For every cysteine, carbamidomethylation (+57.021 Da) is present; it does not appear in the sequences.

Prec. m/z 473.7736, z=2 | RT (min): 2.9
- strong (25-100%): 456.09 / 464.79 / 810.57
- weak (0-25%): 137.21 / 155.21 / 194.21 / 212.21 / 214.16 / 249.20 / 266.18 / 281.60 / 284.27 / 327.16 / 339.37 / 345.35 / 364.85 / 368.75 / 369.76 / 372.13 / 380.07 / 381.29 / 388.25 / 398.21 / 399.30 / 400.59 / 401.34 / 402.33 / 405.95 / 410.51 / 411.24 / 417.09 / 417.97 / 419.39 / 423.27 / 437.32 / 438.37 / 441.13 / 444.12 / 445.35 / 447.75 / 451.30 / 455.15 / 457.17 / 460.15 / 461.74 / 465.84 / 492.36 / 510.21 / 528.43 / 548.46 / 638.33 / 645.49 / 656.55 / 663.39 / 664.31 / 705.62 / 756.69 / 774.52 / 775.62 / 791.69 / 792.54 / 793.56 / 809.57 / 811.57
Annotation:
- y1+ +K[Label:13C(6)15N(2)], 155.21
- y3+ +QK[Label:13C(6)15N(2)], 419.39
- y4+ +E, 548.46
- y5+ +D, 663.39
- y6+ +F, 810.57
- y6++, 405.95
- b2+ +K[Label:13C(6)15N(2)]F, 284.27
- b3+ +D, 399.30
- b5+ +EQ, 656.55
- b6+ +K[Label:13C(6)15N(2)], 792.54
- y1-H2O+, 137.21
- y3-NH3+, 402.33
- y5-H2O+, 645.49
- b5-H2O+, 638.33
- b6-H2O+, 774.52
- precursor-H2O++, 464.79
- y5+ M+1, 664.31
- b6-H2O+ M+1, 775.62
- y6+ M+1, 811.57
First choice: K[Label:13C(6)15N(2)]FDEQK[Label:13C(6)15N(2)]K[Label:13C(6)15N(2)] (almost certain, 99%)
Formula: C23[13C]18H67N5[15N]6O13; Calculated monoisotopic mass: 945.5346 Da; Precursor mass error: -2.0 ppm; Share of listed intensity explained: 64%; Backbone bonds with an ion: 6 of 6; From protein: Small ribosomal subunit protein bS16 (rpsP, A6QGD8); Position in protein: 83-89; Species: Staphylococcus aureus

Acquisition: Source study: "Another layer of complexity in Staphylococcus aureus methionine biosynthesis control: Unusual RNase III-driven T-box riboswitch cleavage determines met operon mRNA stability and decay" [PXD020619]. Species: Staphylococcus aureus subsp. aureus str. Newman. Digestion enzyme: trypsin. Fragmentation | CID. Low-resolution MS/MS; allow 0.5 m/z on fragment masses.